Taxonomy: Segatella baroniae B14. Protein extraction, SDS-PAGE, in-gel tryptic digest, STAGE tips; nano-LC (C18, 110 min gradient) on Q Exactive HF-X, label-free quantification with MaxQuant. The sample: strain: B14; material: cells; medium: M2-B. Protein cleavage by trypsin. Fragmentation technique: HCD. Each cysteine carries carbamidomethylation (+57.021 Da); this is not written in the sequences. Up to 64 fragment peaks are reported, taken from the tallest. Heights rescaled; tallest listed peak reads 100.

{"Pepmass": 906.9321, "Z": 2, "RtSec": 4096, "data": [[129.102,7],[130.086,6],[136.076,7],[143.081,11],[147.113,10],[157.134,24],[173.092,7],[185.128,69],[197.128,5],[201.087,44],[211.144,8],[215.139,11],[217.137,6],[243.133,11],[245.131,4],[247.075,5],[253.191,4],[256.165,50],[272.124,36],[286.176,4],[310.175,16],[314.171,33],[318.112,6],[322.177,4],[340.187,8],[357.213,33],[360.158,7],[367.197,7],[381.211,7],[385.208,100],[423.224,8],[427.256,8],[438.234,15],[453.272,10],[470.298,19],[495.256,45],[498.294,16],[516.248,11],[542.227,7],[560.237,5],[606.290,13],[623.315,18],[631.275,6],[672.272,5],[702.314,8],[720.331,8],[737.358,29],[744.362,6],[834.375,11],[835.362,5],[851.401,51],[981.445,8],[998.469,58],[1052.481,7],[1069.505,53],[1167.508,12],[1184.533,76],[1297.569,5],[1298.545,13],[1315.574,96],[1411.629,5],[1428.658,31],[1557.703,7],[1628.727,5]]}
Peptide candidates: {"LAAEIMDAFNNQGGAYK": "confident, 99%"}
Calculated monoisotopic mass: 1811.8512 Da; Mass error: -0.9 ppm; Explained intensity: 91%; Bonds covered: 15 of 16; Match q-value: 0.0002; From protein: Small ribosomal subunit protein uS7 (rpsG, D8E064); Protein's organism: Segatella baroniae; Observed mass: 1811.850 Da; Order not fixed by the main ion series: L1-A2
Identified fragments:
ion	m/z
y1	147.113
y2	310.175
y3	381.211
y4	438.234
y5	495.256
y6	623.315
y7	737.358
y8	851.401
y9	998.469
y10	1069.505
y11	1184.533
y12	1315.574
y13	1428.658
y14	1557.703
y15	1628.727
b2	185.128
b3	256.165
b4	385.208
b5	498.294
b7	744.362
y1-H2O	129.102
y1-NH3	130.086
y6-NH3	606.290
y7-NH3	720.331
y8-NH3	834.375
y9-NH3	981.445
y10-NH3	1052.481
y11-NH3	1167.508
y12-H2O	1297.569
y12-NH3	1298.545
y13-NH3	1411.629
b4-H2O	367.197
a2	157.134
a4	357.213
a5	470.298
AA internal	143.081
AE-CO internal	173.092
AE internal	201.087
EI-CO internal	215.139
IM-CO internal	217.137
EI internal	243.133
IM internal	245.131
MD internal	247.075
AAE internal	272.124
AEI internal	314.171
MDA internal	318.112
IMD internal	360.158
immonium Y	136.076